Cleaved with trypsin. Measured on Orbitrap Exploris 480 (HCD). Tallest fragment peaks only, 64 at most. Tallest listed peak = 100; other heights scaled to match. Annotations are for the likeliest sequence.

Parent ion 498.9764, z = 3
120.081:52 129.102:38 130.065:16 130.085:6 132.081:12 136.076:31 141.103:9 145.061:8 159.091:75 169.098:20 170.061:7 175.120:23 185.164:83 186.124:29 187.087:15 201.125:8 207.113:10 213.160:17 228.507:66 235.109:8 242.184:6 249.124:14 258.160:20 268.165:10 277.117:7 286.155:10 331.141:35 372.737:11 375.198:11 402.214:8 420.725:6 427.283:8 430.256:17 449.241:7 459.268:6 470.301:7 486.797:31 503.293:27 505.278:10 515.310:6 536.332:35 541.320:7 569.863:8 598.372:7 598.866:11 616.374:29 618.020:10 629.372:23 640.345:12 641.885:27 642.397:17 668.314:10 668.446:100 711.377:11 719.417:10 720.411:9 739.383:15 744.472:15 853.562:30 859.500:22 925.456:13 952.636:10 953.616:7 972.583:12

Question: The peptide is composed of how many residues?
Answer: Number of residues: 13.

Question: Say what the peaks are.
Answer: y(1) +R at 175.12, y(6) at 668.45, y(7) +K[+57.0215] at 853.56, y(7)++ at 427.28, y(8) +V at 952.64, y(9)++ +W at 569.86, y(10)++ +G at 598.37, y(11)++ +S at 641.89, b(2) +LV at 213.16, a(2) at 185.16, int(SGW) at 331.14, imm W at 159.09

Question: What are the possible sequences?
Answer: LVSGWVK[+57.0215]PIIIGR, strong, 90%